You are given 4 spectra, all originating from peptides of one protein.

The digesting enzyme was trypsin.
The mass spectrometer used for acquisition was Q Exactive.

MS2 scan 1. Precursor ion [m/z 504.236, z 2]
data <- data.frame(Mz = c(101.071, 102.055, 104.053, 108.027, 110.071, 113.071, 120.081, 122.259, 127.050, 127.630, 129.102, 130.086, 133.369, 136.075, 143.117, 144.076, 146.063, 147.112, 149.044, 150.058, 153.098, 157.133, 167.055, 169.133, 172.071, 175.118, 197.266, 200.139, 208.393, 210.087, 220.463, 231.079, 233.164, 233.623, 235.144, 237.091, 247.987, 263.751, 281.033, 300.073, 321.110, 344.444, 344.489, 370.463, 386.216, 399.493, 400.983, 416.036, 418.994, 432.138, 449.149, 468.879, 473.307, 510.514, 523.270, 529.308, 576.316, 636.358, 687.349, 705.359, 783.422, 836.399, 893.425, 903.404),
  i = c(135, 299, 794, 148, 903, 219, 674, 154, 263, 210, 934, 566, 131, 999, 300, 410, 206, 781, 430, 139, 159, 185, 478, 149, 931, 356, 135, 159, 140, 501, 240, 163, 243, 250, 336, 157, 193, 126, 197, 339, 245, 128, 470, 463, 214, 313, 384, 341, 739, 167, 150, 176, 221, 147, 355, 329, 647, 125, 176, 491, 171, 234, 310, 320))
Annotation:
147.112 → y1
473.307 → y5
576.316 → y6
705.359 → y7
836.399 → y8
893.425 → y9
172.071 → b2
129.102 → y1-18
130.086 → y1-17
687.349 → y7-18
144.076 → a2
102.055 → imm E
104.053 → imm M
Plausible peptides:
1. NGMECGIGVK (confidence 0.99)

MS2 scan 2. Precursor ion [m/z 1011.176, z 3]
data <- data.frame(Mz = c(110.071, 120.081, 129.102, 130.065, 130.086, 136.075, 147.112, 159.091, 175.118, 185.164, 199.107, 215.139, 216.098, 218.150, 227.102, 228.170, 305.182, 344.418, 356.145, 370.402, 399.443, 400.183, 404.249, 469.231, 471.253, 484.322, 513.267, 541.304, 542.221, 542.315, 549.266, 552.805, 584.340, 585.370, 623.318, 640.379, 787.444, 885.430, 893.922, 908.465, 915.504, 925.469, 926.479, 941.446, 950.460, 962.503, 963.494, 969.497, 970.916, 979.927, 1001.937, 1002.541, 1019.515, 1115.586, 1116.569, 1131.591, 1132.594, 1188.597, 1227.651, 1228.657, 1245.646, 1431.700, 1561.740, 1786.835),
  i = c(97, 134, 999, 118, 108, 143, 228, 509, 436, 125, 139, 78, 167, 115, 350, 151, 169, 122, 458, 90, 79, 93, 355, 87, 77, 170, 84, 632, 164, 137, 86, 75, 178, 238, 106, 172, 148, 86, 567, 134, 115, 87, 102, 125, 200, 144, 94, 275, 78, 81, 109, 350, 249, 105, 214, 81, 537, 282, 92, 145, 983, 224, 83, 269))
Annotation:
147.112 → y1
218.150 → y2
305.182 → y3
404.249 → y4
541.304 → y5
640.379 → y6
787.444 → y7
915.504 → y8
1002.541 → y9
1131.591 → y10
1188.597 → y11
623.318 → y12^2
1431.700 → y13
1786.835 → y16
893.922 → y16^2
950.460 → y17^2
228.170 → b2
471.253 → b4
584.340 → b5
962.503 → b8
1019.515 → b9
1132.594 → b10
129.102 → y1-18
130.086 → y1-17
941.446 → y17-18^2
1115.586 → b10-17
1228.657 → b11-17
885.430 → b15-17^2
199.107 → PE-28 internal
216.098 → SQ internal
227.102 → PE internal
356.145 → PEE internal
469.231 → LPEE internal
542.221 → PEEW internal
110.071 → imm H
120.081 → imm F
136.075 → imm Y
159.091 → imm W
Plausible peptides:
1. VKNELSQYGILPEEWGGESQFVHVSAK (confidence 0.99)

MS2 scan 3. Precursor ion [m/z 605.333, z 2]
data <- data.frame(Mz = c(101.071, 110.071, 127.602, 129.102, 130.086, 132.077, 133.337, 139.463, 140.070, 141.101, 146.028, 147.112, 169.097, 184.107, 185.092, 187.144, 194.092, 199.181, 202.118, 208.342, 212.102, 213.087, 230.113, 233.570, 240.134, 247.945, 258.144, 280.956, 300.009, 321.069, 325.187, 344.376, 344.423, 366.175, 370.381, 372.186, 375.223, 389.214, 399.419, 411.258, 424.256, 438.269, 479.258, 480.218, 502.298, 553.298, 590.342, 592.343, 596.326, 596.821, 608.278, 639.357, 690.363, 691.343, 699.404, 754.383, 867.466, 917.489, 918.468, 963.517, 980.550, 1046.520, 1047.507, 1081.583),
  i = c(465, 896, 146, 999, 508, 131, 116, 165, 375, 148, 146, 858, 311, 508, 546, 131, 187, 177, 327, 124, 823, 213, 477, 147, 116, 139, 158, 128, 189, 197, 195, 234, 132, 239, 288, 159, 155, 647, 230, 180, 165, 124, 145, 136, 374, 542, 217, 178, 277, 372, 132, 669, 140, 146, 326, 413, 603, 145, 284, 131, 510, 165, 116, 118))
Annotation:
147.112 → y1
389.214 → y3
502.298 → y4
639.357 → y5
754.383 → y6
867.466 → y7
980.550 → y8
230.113 → b2
129.102 → y1-18
130.086 → y1-17
258.144 → y2-17
372.186 → y3-17
963.517 → y8-17
212.102 → b2-18
213.087 → b2-17
325.187 → b3-18
438.269 → b4-18
553.298 → b5-18
691.343 → b6-17
917.489 → b8-18
918.468 → b8-17
1046.520 → b9-17
101.071 → a1
202.118 → a2
596.326 → parent-18^2
596.821 → parent-17^2
366.175 → IDH internal
479.258 → LIDH internal
480.218 → DHLN internal
110.071 → imm H
Plausible peptides:
1. QTLIDHLNQK (confidence 0.99)

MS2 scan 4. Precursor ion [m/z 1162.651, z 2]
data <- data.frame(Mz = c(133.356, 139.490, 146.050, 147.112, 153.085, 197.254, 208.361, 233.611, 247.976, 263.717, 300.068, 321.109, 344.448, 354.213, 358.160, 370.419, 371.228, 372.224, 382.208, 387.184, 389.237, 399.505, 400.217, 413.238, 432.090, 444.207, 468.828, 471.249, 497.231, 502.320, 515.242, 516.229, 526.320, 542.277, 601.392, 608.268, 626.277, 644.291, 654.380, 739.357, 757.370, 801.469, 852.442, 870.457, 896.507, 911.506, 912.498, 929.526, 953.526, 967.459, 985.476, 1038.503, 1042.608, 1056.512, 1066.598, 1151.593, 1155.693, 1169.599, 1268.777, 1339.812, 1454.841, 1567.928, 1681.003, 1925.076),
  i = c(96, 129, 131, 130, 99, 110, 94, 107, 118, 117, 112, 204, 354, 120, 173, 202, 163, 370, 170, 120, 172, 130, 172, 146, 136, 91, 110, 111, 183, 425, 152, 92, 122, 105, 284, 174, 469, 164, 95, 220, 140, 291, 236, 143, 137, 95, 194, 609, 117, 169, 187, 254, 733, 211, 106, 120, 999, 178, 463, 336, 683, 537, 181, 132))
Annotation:
147.112 → y1
389.237 → y3
502.320 → y4
601.392 → y5
801.469 → y7
929.526 → y8
1042.608 → y9
1155.693 → y10
1268.777 → y11
1339.812 → y12
1454.841 → y13
1567.928 → y14
1681.003 → y15
1925.076 → y17
400.217 → b5
515.242 → b6
644.291 → b7
757.370 → b8
870.457 → b9
985.476 → b10
1056.512 → b11
1169.599 → b12
371.228 → y3-18
912.498 → y8-17
382.208 → b5-18
497.231 → b6-18
626.277 → b7-18
739.357 → b8-18
852.442 → b9-18
967.459 → b10-18
1038.503 → b11-18
1151.593 → b12-18
372.224 → a5
358.160 → IDE internal
387.184 → TGID internal
413.238 → LLDA internal
Plausible peptides:
1. AGTGIDELLDAILLQAEVLELK (confidence 0.99)

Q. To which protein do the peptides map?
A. Translation initiation factor IF-2 (infB, P0A706, Escherichia coli).

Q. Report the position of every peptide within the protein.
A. QTLIDHLNQK (43-52), VKNELSQYGILPEEWGGESQFVHVSAK (510-536), AGTGIDELLDAILLQAEVLELK (537-558), NGMECGIGVK (857-866).

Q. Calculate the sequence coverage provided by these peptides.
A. Coverage = 69/890 residues = 8%.